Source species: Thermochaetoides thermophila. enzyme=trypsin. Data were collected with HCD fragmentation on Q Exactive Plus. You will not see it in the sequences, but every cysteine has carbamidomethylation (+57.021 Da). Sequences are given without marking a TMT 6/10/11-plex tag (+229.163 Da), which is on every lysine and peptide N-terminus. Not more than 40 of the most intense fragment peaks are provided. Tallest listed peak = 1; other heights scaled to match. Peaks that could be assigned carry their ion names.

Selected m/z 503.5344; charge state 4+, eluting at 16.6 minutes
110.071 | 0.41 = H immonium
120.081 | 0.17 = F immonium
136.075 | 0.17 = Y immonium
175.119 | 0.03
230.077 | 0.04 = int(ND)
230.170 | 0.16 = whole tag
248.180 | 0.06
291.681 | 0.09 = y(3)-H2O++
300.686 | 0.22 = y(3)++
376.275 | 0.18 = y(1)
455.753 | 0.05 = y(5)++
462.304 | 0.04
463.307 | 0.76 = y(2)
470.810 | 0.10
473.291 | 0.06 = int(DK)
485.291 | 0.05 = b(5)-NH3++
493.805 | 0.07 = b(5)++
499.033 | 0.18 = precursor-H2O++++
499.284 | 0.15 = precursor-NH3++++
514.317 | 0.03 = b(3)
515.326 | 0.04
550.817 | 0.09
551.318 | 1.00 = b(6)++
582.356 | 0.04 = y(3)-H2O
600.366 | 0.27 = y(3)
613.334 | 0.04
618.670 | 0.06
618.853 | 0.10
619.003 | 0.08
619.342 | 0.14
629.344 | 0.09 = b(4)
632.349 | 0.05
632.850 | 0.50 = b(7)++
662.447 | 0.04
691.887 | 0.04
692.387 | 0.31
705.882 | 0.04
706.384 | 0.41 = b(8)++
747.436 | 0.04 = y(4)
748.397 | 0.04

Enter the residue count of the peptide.
Length: 11 residues.

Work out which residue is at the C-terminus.
The residue is lysine (K).

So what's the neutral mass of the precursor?
A neutral mass of 2010.108 Da follows from (m/z − 1.00728) × 4.

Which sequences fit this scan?
1) LGNDKDYFHSK: 99%

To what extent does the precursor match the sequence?
The mass error is -2.9 ppm, as the calculated m/z is 503.5359.